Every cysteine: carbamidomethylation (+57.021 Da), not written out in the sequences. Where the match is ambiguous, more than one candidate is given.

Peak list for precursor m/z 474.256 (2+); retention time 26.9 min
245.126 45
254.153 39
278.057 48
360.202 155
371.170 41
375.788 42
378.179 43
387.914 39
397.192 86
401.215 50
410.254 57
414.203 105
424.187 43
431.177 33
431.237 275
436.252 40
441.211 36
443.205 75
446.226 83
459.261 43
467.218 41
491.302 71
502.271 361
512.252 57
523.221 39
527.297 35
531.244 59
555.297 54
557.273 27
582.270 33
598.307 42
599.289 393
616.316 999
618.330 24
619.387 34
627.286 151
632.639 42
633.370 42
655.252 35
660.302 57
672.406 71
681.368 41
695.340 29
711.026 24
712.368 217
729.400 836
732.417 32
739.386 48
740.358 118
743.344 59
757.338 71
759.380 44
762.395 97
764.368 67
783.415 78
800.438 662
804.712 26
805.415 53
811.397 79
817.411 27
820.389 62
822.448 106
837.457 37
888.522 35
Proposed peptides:
1) FALNAANAR: confident, 99%
Molecular formula: C41H66N14O12 | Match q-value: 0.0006 | Stretches of unproven order: N7-R9
Assigned peaks:
360.202  y3
371.170  internal-NAAN
431.237  y4
502.271  y5
599.289  y6-NH3
616.316  y6
712.368  y7-NH3
729.400  y7
783.415  y8-NH3
800.438  y8

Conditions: The protease here was trypsin. The mass spectrometer used for acquisition was timsTOF Pro.